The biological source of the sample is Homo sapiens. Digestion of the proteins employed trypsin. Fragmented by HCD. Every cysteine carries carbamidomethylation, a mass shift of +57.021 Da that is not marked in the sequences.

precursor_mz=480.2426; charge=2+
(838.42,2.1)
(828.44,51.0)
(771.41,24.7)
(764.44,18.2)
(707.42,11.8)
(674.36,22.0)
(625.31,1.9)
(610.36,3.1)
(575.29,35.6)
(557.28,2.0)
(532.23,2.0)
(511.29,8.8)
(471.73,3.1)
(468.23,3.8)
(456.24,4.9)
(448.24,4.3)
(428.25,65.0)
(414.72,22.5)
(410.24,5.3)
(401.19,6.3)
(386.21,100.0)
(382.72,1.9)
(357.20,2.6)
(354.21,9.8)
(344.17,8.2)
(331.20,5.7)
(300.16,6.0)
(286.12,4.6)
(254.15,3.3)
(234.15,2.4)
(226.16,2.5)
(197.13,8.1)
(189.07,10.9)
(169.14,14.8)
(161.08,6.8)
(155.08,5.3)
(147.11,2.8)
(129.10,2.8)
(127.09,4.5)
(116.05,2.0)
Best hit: MGPVM(+15.99)PPSK [99%]
Chemical formula: C41H70N10O12S2 | Calculated monoisotopic mass: 958.4616 Da | Backbone bonds with an ion: 8 of 8 | Source protein: Forkhead box protein N3 (FOXN3, O00409) | Location: 1-9
Fragment ions: 147.11 y1 | 234.15 y2 | 331.20 y3 | 428.25 y4 | 575.29 y5 | 674.36 y6 | 771.41 y7 | 386.21 y7++ | 828.44 y8 | 414.72 y8++ | 189.07 b2 | 286.12 b3 | 532.23 b5 | 129.10 y1-H2O | 410.24 y4-H2O | 511.29 y5-CH4SO | 557.28 y5-H2O | 610.36 y6-CH4SO | 707.42 y7-CH4SO | 354.21 y7-CH4SO++ | 764.44 y8-CH4SO | 382.72 y8-CH4SO++ | 468.23 b5-CH4SO | 161.08 a2 | 448.24 precursor-CH4SO++ | 471.73 precursor-NH3++ | 127.09 internal GP-CO | 155.08 internal GP | 169.14 internal PV-CO | 197.13 internal PV | 254.15 internal GPV | 344.17 internal PVM(+15.99) | 401.19 internal GPVM(+15.99) | 625.31 internal PVM(+15.99)PPS